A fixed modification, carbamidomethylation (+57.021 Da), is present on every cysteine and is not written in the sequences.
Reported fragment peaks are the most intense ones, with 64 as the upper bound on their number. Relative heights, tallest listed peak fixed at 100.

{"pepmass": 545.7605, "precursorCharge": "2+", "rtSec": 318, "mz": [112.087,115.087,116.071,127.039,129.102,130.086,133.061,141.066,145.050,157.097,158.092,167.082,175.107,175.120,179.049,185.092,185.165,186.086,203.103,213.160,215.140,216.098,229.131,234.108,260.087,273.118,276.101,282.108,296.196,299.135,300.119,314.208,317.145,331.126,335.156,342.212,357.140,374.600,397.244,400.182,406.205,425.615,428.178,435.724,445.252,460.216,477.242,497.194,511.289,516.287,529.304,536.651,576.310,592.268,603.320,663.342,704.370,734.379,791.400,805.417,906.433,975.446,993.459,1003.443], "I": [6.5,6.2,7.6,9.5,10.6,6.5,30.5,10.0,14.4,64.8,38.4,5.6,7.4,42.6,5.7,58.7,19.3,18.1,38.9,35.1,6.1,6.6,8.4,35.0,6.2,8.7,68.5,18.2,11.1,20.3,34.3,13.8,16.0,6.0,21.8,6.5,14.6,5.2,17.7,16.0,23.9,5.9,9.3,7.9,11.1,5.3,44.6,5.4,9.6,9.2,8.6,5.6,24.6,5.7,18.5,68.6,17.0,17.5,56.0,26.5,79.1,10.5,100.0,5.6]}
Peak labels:
993.459	y11+
906.433	y10+
663.342	y7+
157.097	a2+
185.092	b2+
791.400	y9+
477.242	y5+
175.120	y1+
158.092	y1-NH3+
300.119	b3+
576.310	y6+
406.205	y4+
282.108	b3-H2O+
734.379	y8+
400.182	a5+
357.140	b4+
975.446	y11-H2O+
428.178	b5+
216.098	internal-GAS
112.087	imm. R-NH3
260.087	internal-SDG
331.126	internal-SDGA
167.082	b2-H2O+
497.194	b6-H2O+
460.216	y5-NH3+
Putative IDs:
1) PSDGASVAGSSR	0.99
Precursor mass error: +1.3 ppm; Share of listed intensity explained: 56%; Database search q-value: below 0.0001; Source protein: EF-hand domain-containing protein (CHLRE_14g618750v5, A0A2K3CXT1); Protein positions: 2-13; Protein's organism: Chlamydomonas reinhardtii; Residues whose order the peaks leave open: G9-S11

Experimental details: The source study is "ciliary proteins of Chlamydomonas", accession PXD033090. The sample was taken from Chlamydomonas reinhardtii. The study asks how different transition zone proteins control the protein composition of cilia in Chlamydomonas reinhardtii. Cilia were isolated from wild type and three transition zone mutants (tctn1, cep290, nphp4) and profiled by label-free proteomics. Conditions of this sample: strain: 21gr (CC-1690, mt+); genotype: wild type; material: cilia. Protease: trypsin. Precursors were fragmented using HCD; instrument: Q Exactive HF.